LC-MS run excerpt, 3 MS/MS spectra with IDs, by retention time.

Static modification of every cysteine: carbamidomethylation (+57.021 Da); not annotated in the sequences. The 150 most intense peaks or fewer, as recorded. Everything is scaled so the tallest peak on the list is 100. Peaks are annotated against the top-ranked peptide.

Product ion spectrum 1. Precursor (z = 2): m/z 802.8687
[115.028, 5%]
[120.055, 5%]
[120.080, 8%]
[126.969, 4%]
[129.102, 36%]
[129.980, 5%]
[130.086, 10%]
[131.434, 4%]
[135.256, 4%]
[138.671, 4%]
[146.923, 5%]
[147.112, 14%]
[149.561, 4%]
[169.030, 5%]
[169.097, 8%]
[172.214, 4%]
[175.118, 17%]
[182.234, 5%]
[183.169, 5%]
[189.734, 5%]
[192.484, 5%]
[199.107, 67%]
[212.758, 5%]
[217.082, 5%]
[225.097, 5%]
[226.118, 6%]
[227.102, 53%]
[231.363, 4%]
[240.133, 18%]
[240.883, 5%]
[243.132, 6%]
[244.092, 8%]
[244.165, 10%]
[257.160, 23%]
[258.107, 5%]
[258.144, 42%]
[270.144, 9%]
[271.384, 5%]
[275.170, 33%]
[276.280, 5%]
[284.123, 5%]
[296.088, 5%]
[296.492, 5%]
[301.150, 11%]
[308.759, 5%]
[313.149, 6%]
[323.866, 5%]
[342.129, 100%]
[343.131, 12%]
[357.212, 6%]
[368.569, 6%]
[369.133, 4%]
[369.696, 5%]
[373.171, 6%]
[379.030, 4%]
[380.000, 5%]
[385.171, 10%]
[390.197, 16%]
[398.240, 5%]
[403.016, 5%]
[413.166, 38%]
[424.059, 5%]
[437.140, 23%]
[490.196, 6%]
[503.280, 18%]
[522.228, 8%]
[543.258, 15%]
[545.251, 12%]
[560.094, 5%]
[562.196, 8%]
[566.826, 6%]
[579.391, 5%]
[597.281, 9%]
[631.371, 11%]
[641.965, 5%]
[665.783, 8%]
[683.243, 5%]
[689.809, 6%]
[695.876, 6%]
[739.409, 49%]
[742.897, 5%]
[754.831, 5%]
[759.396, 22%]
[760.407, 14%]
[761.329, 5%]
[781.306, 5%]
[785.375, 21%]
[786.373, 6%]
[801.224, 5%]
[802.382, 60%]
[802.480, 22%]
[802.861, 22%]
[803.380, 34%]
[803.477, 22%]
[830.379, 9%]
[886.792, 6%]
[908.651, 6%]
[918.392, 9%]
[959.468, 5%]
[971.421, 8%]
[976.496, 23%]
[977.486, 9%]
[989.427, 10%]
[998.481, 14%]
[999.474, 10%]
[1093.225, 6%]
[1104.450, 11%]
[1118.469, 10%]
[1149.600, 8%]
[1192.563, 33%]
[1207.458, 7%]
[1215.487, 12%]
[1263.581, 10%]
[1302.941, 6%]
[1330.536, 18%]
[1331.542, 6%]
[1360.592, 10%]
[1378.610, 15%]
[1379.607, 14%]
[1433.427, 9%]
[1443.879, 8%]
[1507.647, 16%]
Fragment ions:
342.129: b_3
199.107: a_2
227.102: b_2
258.144: y_2-17
413.166: b_4
129.102: y_1-18
1192.563: y_10
275.170: y_2
976.496: y_8
257.160: y_2-18
802.861: parent^2
503.280: y_4
390.197: y_3
147.112: y_1
343.131: b_3 13C
631.371: y_5
130.086: y_1-17
385.171: a_4
665.783: b_12^2
244.092: DQ internal
373.171: y_3-17
357.212: KLD internal
959.468: y_8-17
217.082: SE internal
Best hit: PEDASESEEKLDQK (99%)
Mass error: +0.9 ppm
Residues the ladder does not order: P1-E2, S5-E6, S7-E9

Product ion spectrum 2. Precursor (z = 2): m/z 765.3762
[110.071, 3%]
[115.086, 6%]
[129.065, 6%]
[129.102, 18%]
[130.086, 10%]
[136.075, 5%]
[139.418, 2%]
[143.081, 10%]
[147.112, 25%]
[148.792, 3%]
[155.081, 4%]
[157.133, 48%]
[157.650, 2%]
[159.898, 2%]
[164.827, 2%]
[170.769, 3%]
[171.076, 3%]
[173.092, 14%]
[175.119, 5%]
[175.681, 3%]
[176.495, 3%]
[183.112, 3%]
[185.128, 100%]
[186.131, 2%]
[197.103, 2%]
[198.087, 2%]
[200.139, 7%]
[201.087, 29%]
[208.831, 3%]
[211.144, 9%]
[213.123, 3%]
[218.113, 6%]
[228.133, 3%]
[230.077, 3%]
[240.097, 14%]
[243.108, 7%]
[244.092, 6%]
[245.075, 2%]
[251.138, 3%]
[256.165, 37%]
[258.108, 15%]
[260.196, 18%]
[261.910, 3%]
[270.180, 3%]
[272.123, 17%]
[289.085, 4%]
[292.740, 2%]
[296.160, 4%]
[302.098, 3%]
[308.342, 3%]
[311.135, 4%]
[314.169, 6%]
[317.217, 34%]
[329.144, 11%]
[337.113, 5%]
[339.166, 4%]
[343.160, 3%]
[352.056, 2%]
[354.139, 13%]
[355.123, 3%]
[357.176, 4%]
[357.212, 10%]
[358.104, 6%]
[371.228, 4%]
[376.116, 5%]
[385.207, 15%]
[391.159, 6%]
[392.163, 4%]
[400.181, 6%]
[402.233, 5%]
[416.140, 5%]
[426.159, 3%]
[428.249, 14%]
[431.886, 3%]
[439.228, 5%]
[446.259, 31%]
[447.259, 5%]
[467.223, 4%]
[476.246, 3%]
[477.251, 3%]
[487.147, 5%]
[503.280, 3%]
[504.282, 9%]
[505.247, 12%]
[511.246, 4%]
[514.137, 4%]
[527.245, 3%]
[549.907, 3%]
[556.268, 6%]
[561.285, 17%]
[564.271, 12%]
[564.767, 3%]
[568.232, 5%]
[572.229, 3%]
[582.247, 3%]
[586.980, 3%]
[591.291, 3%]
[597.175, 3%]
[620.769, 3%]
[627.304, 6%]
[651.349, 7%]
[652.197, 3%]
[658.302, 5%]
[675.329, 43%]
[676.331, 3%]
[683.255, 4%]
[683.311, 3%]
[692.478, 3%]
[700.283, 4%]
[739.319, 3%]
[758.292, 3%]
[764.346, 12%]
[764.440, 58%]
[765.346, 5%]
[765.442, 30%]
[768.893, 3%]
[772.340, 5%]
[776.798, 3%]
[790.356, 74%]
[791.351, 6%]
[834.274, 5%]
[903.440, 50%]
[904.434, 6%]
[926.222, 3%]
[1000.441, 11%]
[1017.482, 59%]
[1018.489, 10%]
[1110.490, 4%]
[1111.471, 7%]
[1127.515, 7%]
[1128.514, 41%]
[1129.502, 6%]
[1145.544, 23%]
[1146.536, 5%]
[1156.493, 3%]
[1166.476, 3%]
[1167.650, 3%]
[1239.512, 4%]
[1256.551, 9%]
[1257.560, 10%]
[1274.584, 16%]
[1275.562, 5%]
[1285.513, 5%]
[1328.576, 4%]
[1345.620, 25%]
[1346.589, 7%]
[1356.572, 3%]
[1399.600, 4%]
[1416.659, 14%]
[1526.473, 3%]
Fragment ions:
185.128: b_2
790.356: y_7
1017.482: y_9
903.440: y_8
157.133: a_2
675.329: y_6
1128.514: y_10-17
256.165: b_3
317.217: y_3
446.259: y_4
201.087: AE internal
147.112: y_1
1345.620: y_12
1145.544: y_10
129.102: y_1-18
260.196: y_2
561.285: y_5
272.123: AAE internal
1274.584: y_11
258.108: EQ internal
385.207: b_4
240.097: EQ-18 internal
1416.659: y_13
173.092: AE-28 internal
428.249: y_4-18
564.271: y_10-18^2
329.144: AEQ internal
1257.560: y_11-17
1018.489: y_9 13C
143.081: AA internal
130.086: y_1-17
357.212: a_4
243.108: QN internal
200.139: NL-28 internal
400.181: AAEQ internal
115.086: AA-28 internal
627.304: b_6
772.340: y_7-18
416.140: NDEG internal
658.302: y_6-17
447.259: y_4 13C
311.135: AEQ-18 internal
228.133: NL internal
230.077: DN internal
302.098: DEG internal
343.160: NLD internal
676.331: y_6 13C
245.075: DE internal
186.131: b_2 13C
Best hit: IAAEQNLDNDEGLK (99%)
Mass error: +0.6 ppm
Residues the ladder does not order: none

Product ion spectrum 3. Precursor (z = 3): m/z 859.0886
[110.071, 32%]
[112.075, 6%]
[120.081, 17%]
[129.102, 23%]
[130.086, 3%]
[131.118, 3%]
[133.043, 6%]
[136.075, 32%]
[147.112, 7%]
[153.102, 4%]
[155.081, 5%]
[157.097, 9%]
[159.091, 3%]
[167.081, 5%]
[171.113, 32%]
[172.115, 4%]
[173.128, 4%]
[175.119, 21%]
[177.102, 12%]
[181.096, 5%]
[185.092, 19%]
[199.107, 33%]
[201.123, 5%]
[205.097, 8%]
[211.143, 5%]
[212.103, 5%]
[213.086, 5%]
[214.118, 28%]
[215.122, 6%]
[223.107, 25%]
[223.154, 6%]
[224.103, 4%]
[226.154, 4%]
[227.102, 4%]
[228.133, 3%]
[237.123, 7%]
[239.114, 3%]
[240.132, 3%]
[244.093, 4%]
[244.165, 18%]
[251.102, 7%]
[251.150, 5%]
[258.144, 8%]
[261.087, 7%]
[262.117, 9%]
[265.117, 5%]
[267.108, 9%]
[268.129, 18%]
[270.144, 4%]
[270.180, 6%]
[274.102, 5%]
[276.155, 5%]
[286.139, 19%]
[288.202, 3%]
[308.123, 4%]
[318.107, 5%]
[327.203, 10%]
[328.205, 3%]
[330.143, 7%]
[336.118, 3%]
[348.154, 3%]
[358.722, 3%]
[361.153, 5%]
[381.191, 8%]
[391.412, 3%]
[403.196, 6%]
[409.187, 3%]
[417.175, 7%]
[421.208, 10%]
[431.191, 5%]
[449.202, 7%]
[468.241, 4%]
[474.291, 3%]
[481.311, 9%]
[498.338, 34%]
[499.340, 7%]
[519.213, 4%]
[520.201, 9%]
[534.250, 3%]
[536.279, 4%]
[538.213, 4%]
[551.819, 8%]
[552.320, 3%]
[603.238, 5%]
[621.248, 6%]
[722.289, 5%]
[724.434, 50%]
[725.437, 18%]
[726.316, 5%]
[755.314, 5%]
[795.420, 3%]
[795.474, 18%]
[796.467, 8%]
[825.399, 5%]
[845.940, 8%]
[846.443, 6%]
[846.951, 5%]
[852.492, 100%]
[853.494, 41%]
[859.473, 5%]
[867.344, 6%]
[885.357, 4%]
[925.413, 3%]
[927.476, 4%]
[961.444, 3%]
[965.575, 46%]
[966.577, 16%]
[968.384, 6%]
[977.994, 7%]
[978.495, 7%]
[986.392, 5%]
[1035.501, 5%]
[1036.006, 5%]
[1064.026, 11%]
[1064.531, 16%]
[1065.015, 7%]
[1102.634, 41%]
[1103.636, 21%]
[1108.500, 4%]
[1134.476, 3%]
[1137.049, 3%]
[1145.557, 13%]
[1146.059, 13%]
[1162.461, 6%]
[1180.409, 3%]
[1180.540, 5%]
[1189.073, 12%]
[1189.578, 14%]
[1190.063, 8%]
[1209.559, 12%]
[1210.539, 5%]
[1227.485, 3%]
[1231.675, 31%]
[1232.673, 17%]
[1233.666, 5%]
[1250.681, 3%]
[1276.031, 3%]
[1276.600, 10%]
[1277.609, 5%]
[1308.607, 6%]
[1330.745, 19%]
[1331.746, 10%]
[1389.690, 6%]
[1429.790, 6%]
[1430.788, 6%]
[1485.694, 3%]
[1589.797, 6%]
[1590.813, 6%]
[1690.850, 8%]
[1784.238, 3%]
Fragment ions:
852.492: y_8
724.434: y_6
965.575: y_9
853.494: y_8 13C
1102.634: y_10
498.338: y_4
199.107: b_2
136.075: imm. Y
110.071: imm. H
171.113: a_2
1231.675: y_11
223.107: SY-28 internal
175.119: y_1
1103.636: y_10 13C
286.139: b_3
185.092: PS internal
1330.745: y_12
268.129: b_3-18
725.437: y_6 13C
795.474: y_7
1232.673: y_11 13C
966.577: y_9 13C
1064.531: y_19^2 13C
1189.578: y_21^2 13C
1146.059: y_20^2 13C
1145.557: y_20^2
1189.073: y_21^2
1064.026: y_19^2
1331.746: y_12 13C
421.208: a_4
520.201: PSYGD internal
481.311: y_4-17
157.097: PS-28 internal
267.108: EH internal
258.144: a_3
551.819: y_10^2
845.940: y_15^2
978.495: y_17^2 13C
977.994: y_17^2
330.143: PSY-18 internal
449.202: b_4
499.340: y_4 13C
251.102: SY internal
237.123: TY-28 internal
621.248: b_6
133.043: imm. C(cam)
223.154: HI-28 internal
867.344: b_8-18
846.443: y_15^2 13C
968.384: b_9-18
1233.666: y_11 13C2
265.117: TY internal
825.399: y_22^3
274.102: GDT internal
846.951: y_15^2 13C2
167.081: PS-18 internal
181.096: b_2-18
431.191: b_4-18
211.143: PI internal
722.289: b_7
361.153: TCV internal
251.150: HI internal
603.238: b_6-18
885.357: b_8
227.102: PE internal
927.476: y_16^2
308.123: SYG internal
172.115: a_2 13C
474.291: y_9-18^2
552.320: y_10^2 13C
795.420: y_14^2
288.202: y_2
1137.049: y_20-17^2
1227.485: b_11-18
336.118: YGD internal
239.114: EH-28 internal
348.154: PSY internal
Best hit: TPSYGDTYTCVVEHIGAPEPILR (99%)
Mass error: +0.6 ppm
Residues the ladder does not order: G5-D6, C10-V11, P18-E19, P20-I21

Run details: Derived from Homo sapiens. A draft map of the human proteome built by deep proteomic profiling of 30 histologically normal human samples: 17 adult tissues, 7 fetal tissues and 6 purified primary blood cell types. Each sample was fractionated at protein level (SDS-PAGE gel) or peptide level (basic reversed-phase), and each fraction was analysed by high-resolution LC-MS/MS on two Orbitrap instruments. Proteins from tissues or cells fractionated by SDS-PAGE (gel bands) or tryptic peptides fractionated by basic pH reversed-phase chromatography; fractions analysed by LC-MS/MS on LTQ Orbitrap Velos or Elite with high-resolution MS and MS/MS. Experimental condition: clinical group: histologically normal; time: adult; material: B cells; extract: basic reversed-phase peptide fractionation; method: basic reversed-phase fractionation, LTQ Orbitrap Elite; fraction: 14. Method used for fragmentation: HCD.